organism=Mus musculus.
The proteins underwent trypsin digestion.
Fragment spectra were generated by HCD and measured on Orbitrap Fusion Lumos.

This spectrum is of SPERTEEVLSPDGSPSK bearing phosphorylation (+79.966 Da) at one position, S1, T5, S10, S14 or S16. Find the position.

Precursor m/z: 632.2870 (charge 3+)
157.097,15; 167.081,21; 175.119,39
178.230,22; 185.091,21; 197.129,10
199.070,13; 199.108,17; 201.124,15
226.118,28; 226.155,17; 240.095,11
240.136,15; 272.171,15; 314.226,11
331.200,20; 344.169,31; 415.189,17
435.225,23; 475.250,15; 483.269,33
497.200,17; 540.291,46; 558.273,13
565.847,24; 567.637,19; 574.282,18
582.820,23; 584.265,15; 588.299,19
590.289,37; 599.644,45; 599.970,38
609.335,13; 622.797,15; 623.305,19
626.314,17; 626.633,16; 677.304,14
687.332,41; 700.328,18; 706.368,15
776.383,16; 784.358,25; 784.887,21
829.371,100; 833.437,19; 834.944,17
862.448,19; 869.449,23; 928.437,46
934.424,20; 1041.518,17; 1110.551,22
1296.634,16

The signal assigned to y7^2+ at 344.169, y6 at 590.289 and y7 at 687.332 is compatible with S10 and not with S14. The assignment to S10 agrees with b6 at 700.328, b7 at 829.371 and b8 at 928.437, while the assignment to T5 does not. The fragment evidence, y7^2+ at 344.169, y6 at 590.289 and y7 at 687.332, agrees with S10 but not with S16. The modification is located at S10, i.e. SPERTEEVLS[Phospho]PDGSPSK.

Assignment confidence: very strong, 99%
Annotated peaks:
157.097,a2
167.081,b2-H2O
185.091,b2
331.200,y3
344.169,y7^2+
415.189,b7^2+
435.225,y9-H3PO4^2+
475.250,y5
590.289,y6
687.332,y7
700.328,b6
829.371,b7
869.449,y9-H3PO4
928.437,b8
1041.518,b9
1110.551,b10-H3PO4